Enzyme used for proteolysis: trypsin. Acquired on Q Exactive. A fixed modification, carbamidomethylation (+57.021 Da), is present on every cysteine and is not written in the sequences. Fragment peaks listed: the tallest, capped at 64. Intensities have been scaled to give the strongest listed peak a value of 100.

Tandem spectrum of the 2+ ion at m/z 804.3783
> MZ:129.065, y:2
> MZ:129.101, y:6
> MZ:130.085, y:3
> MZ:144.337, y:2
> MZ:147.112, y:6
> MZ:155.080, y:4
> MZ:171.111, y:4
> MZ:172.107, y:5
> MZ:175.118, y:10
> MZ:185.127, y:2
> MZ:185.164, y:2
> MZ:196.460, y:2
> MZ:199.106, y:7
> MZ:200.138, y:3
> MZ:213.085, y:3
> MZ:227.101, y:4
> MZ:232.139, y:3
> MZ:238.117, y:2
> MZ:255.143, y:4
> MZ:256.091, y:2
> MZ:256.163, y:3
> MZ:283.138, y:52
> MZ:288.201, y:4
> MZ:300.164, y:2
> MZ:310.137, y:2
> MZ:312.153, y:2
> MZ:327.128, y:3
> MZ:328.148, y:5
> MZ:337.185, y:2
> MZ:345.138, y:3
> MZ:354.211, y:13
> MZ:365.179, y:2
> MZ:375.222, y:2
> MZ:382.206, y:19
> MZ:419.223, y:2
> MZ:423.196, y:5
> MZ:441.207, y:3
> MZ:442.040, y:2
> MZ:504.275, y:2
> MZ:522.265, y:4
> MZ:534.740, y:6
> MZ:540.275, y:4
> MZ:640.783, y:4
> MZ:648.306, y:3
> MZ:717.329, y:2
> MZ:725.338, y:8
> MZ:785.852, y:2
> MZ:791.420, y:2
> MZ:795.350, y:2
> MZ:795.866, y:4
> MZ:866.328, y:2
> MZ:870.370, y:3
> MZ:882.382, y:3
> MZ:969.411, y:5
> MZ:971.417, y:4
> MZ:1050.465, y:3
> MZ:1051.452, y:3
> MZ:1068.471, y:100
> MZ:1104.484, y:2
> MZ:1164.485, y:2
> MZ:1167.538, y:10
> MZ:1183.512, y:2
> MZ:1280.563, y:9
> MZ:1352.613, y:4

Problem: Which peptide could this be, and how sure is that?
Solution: {"SAPGQVPTGSVCYER": "99%"}

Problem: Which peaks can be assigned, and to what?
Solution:
1068.471	y9
283.138	int(PGQ)
382.206	int(PGQV)
1167.538	y10
175.118	y1
725.338	y13++
199.106	int(PT)
534.740	y9++
423.196	b5-H2O
540.275	b6
522.265	b6-H2O
795.866	precursor-NH3++
171.111	int(PT-CO)
155.080	int(PG)
971.417	y8
1352.613	y12
1051.452	y9-NH3
441.207	b5
648.306	y11++
1050.465	y9-H2O
870.370	y7
238.117	b3-H2O

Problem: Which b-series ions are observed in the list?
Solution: b5 and b6.

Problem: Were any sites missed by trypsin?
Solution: The peptide contains none.